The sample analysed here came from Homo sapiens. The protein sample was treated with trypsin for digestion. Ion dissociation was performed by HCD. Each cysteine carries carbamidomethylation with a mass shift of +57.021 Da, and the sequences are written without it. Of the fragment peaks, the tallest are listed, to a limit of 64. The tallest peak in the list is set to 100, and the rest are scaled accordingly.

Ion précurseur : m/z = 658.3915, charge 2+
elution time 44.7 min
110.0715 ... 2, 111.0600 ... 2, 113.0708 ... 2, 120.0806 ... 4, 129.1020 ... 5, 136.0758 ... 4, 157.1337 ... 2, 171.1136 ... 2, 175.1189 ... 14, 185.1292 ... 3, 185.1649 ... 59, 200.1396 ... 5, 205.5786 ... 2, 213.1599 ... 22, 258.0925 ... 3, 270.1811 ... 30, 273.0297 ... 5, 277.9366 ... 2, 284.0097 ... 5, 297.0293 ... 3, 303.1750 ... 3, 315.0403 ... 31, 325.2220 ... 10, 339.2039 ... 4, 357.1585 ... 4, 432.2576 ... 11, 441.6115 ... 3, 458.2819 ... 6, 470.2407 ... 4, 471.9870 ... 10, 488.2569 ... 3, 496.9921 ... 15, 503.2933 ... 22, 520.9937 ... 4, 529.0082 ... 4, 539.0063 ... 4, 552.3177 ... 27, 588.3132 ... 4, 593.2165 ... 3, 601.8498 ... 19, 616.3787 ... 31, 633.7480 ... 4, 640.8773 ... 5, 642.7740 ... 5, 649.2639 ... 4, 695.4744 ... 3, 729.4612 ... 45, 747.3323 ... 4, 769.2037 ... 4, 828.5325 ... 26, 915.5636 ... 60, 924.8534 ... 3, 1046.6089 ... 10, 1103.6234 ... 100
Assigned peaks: internal-LA-CO at 157.1337; y1 at 175.1189; internal-LA at 185.1292; a2 at 185.1649; internal-AK at 200.1396; b2 at 213.1599; b3 at 270.1811; y3 at 432.2576; y8^2 at 458.2819; b5-H2O at 470.2407; b5 at 488.2569; y4 at 503.2933; y10^2 at 552.3177; y11^2 at 601.8498; y5 at 616.3787; y6 at 729.4612; y7 at 828.5325; y8 at 915.5636; y9 at 1046.6089; y10 at 1103.6234
Candidate peptides:
1) LVGMSVLLAKER | high, 99%
PTMs: none | Formula: C58H106N16O16S | Monoisotopic mass: 1314.7693 Da | Share of listed intensity explained: 74% | Protein match: Vacuolar protein-sorting-associated protein 36 (VPS36, Q86VN1) | Location: 345-356 | Protein's organism: Homo sapiens | Observed mass: 1314.768 Da